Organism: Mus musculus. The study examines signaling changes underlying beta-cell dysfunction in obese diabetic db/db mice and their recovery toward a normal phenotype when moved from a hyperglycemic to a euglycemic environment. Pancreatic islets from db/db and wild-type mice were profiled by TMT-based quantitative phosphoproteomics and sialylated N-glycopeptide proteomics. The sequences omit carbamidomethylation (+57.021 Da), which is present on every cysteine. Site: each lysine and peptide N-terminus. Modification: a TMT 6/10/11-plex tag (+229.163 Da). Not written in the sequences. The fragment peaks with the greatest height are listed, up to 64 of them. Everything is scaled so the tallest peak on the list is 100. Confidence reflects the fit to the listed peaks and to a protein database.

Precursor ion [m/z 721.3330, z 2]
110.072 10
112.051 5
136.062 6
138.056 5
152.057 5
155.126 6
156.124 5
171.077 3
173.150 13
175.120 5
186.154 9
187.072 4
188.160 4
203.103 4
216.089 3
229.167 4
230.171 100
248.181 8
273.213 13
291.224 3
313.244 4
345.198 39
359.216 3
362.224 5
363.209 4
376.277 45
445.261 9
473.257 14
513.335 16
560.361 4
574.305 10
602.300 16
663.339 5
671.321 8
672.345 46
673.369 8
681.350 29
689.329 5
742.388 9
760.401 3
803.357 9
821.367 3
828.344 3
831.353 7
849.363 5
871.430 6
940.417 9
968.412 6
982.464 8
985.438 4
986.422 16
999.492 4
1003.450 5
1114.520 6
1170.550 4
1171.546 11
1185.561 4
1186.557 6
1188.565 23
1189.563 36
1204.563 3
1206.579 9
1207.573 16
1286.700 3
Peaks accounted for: y1 = 376.28, y2 = 513.34, y3 = 673.37, b1 = 345.20, b2 = 473.26, b3 = 602.30, y4-H3PO4 = 742.39, y5-H3PO4 = 871.43, y6-H3PO4 = 999.49, b4-H3PO4 = 671.32, b5-H3PO4 = 831.35, b6-H3PO4 = 968.41, a2 = 445.26, a3 = 574.31, precursor-H3PO4 2+ = 672.35, H immonium = 110.07, tag ion = 230.17
Candidates:
  DQES[Phospho]CHK: 99%
Modifications: phosphorylation on S4 | Chemical formula: C50[13C]8H95N14[15N]2O22PS | Error: +2.8 ppm | Matched intensity: 50% | Bond coverage: 6 of 6 | Observed mass: 1440.651 Da | Residues the ladder does not order: none